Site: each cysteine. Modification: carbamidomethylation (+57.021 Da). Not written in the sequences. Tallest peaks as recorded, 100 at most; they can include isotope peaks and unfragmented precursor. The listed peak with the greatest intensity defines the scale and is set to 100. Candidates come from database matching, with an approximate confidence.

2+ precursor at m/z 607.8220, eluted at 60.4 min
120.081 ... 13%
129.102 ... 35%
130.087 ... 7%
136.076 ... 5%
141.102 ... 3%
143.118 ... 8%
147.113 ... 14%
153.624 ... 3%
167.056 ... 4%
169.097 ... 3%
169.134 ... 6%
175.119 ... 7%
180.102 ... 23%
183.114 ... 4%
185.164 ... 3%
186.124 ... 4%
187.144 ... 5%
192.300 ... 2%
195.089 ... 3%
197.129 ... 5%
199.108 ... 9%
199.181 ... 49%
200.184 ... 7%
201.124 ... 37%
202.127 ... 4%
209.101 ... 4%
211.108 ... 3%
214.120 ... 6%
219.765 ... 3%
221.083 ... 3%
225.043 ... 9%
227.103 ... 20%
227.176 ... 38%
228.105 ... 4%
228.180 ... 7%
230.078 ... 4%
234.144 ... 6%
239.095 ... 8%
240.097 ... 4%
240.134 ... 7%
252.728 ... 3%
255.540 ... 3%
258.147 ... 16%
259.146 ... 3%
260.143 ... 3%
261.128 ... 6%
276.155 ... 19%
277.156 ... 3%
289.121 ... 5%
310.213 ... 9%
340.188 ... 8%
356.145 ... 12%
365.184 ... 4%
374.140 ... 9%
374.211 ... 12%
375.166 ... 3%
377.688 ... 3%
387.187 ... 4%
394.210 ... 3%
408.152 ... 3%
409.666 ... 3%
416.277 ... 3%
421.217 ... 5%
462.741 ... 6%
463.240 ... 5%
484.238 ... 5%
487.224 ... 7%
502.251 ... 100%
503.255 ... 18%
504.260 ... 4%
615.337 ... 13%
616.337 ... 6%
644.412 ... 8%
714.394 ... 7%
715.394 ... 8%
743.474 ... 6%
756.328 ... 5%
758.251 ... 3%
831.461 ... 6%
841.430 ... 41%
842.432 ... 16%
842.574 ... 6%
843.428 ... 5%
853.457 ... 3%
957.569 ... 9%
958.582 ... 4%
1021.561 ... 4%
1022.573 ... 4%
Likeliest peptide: LLM(+15.99)PEIPEEK, probability 99%
Mods: oxidation on M3 | Theoretical neutral mass: 1213.6264 Da | Precursor error: +2.5 ppm | Bonds covered: 6 of 9 | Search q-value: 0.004 | Neutral mass: 1213.629 Da
Annotation: 129.102 is y1-H2O; 130.087 is y1-NH3; 147.113 is y1; 199.108 is internal PE-CO; 199.181 is a2; 200.184 is a2 isotope; 227.103 is internal PE; 227.176 is b2; 228.105 is internal PE isotope; 228.180 is b2 isotope; 258.147 is y2-H2O; 261.128 is internal LM(+15.99); 276.155 is y2; 277.156 is y2 isotope; 310.213 is b3-CH4SO; 340.188 is internal PEI; 356.145 is internal PEE; 374.140 is internal M(+15.99)PE; 374.211 is b3; 387.187 is y3-H2O; 421.217 is y7^2+; 484.238 is y4-H2O; 487.224 is internal LM(+15.99)PE; 502.251 is y4; 503.255 is y4 isotope; 504.260 is y4 2nd isotope; 615.337 is y5; 616.337 is y5 isotope; 841.430 is y7; 842.432 is y7 isotope; 843.428 is y7 2nd isotope

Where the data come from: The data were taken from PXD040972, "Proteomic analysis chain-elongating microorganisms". A chain-elongating enrichment culture dominated by Clostridium kluyveri was grown in batch bioreactors with ethanol as the only substrate (or with added acetate or butyrate) to test whether the catabolic stoichiometry shifts, for example to direct ethanol-to-hexanoate conversion. Whole-cell shotgun proteomics compared biomass from the inoculum with samples taken at the start of later metabolic phases of the ethanol-only batch, each injected in technical replicate. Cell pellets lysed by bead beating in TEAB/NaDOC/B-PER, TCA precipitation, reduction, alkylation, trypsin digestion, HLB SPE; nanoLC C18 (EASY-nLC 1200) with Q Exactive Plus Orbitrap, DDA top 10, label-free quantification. Recorded for this sample: organism: Clostridium kluyveri-dominated enrichment culture; material: cell pellet; medium: mineral medium. Proteins were subjected to digestion with trypsin. The data were collected using HCD fragmentation.